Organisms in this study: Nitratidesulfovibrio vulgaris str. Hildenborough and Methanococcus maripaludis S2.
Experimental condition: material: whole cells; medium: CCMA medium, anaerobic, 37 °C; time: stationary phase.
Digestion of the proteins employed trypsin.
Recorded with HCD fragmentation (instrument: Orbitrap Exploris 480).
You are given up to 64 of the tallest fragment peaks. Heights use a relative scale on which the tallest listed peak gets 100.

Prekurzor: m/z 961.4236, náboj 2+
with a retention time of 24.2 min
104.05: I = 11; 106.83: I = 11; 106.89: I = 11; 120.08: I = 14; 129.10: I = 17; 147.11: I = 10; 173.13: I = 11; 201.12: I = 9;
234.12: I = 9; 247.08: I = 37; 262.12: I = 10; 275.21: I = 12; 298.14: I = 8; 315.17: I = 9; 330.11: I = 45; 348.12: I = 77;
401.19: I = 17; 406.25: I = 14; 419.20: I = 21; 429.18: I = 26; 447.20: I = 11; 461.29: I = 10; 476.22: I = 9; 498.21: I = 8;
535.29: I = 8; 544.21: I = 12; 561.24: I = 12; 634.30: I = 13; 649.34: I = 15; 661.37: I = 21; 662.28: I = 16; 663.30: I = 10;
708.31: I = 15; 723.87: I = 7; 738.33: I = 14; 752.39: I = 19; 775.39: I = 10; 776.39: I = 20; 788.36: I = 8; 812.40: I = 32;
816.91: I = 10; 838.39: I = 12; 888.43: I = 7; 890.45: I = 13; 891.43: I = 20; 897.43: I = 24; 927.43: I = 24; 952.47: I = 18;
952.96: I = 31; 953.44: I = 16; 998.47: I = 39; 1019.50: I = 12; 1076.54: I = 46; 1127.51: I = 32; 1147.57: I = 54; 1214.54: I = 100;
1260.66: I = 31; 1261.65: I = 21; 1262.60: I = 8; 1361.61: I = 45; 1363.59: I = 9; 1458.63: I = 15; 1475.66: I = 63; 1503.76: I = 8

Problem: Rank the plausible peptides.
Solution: MDTVNFSEADYNEMKK
How sure: secure

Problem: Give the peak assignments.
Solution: y1 147.11, y2 275.21, y3 406.25, y4 535.29, y5 649.34, y6 812.40, y7 927.43, y8 998.47, y9 1127.51, y10 1214.54, y11 1361.61, y12 1475.66, y12++ 738.33, y14++ 838.39, b2 247.08, b3 348.12, b4 447.20, b5 561.24, b6 708.31, y1-H2O 129.10, y12-NH3 1458.63, b3-H2O 330.11, b4-H2O 429.18, b5-NH3 544.21, int TV-CO 173.13, int TV 201.12, int NF-CO 234.12, int NF 262.12, int TVN 315.17, imm(M) 104.05, imm(F) 120.08
Probably co-isolated: AAFEGWLAGKDDAEASRK (2+, m/z 961.48): b4 419.20, y4 461.29, b5 476.22, y6 661.37, b7 775.39, y7 776.39, y8 891.43, y10 1076.54, y11 1147.57, y12 1260.66, y14 1503.76